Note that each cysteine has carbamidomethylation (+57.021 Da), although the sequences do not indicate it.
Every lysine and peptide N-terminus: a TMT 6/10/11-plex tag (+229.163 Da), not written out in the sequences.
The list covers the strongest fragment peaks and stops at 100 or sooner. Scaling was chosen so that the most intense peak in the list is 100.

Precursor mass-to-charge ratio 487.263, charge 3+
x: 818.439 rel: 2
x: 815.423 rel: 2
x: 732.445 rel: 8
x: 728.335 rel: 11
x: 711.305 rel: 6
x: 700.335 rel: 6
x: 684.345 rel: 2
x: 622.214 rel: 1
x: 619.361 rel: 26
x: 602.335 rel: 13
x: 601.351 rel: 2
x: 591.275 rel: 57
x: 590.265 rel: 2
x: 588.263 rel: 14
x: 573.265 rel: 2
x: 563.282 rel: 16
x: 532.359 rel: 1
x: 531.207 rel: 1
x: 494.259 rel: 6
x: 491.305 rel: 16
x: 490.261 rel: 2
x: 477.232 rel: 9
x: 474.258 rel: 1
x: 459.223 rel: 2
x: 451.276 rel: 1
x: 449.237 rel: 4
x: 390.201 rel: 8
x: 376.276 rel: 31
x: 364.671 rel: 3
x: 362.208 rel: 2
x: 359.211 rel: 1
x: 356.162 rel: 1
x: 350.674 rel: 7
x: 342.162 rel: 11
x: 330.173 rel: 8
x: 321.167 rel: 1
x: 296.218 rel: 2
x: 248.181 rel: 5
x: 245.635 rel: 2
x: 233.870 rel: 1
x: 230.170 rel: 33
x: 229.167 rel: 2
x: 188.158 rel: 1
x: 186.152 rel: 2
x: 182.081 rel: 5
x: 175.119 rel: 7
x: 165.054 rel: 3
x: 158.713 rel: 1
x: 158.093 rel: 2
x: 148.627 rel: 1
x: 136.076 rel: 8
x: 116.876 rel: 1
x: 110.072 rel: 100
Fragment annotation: 376.276 y1 +K | 491.305 y2 +D | 619.361 y3 +Q | 732.445 y4 +L | 390.201 b1 +C | 477.232 b2 +S | 591.275 b3 +N | 728.335 b4 +H | 364.671 b4^2 | 601.351 y3-H2O | 602.335 y3-NH3 | 459.223 b2-H2O | 573.265 b3-H2O | 711.305 b4-NH3 | 356.162 b4-NH3^2 | 362.208 a1 | 449.237 a2 | 563.282 a3 | 700.335 a4 | 110.072 imm H | 230.170 intact tag
Best hit: CSNHLQDK [near certain, 99%]
Modifications: only the fixed ones; Elemental formula: C55[13C]8H104N16[15N]2O19S; Monoisotopic mass: 1458.7655 Da; Bond coverage: 7 of 7; Protein match: SAP30-binding protein (SAP30BP, Q9UHR5); Residues: 127-134; Taxon: Homo sapiens; Residues the ladder does not order: none

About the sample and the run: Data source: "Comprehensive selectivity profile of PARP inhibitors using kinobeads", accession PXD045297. Taxonomy: Homo sapiens. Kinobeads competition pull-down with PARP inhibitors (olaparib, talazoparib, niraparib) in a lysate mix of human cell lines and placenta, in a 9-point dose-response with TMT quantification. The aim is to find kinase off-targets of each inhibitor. Experimental condition: material: lysate mix of HEK293, K-562, HepG2 cells and placenta; method: kinobeads pull-down, TMT labelled. The proteins were cleaved with trypsin.